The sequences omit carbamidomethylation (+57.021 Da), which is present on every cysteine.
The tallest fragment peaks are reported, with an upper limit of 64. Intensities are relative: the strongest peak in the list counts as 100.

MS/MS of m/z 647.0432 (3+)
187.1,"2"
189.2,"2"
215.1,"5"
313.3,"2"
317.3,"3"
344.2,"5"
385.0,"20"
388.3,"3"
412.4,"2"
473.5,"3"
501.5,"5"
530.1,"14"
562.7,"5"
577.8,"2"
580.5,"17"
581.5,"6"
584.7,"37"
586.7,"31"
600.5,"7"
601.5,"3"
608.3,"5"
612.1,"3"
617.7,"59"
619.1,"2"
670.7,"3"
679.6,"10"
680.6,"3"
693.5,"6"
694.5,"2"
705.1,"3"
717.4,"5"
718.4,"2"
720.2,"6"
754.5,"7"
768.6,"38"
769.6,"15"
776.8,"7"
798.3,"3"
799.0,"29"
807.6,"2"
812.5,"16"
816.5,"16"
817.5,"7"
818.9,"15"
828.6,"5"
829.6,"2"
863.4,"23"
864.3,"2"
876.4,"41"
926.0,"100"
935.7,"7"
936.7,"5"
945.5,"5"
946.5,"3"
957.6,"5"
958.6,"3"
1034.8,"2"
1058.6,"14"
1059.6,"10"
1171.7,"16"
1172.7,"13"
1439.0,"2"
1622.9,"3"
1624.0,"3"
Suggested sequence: DVEPYLVELLPAVIAKVA
Reliability: 99%
PTMs: none
Elemental formula: C92H151N19O26
Calculated monoisotopic mass: 1938.1078 Da
Bonds covered: 13 of 17
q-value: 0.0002
Source protein: Elongation factor 3 (tef3, O94489)
Stretches of unproven order: D1-V2, P4-L6, P11-A12
Peak identities: 926.0 b17^2 | 876.4 b16^2 | 768.6 y8 | 586.7 b10^2 | 863.4 y16^2 | 385.0 y8^2 | 1171.7 b10 | 816.5 b7 | 769.6 y8 M+1 | 530.1 b9^2 | 1058.6 b9 | 1172.7 b10 M+1 | 1059.6 b9 M+1 | 817.5 b7 M+1 | 600.5 y6 | 720.2 b13^2 | 945.5 b8 | 501.5 y5 | 215.1 b2 | 717.4 b6 | 344.2 b3 | 946.5 b8 M+1 | 388.3 y4 | 612.1 y12^2 | 601.5 y6 M+1 | 1624.0 b15 M+1 | 1622.9 b15 | 317.3 y3 | 189.2 y2 | 718.4 b6 M+1 | 1439.0 b13

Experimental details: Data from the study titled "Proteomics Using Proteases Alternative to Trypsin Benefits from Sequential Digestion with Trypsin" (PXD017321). The sample analysed here came from Schizosaccharomyces pombe OY26. Recorded for this sample: strain: oy26; material: whole cell lysate; extract: in-gel digest with AspN. Protein digestion was performed with Asp-N. Instrument: LTQ Orbitrap Elite (fragmentation by CID). Fragment masses are of low resolution, good to about 0.5 m/z.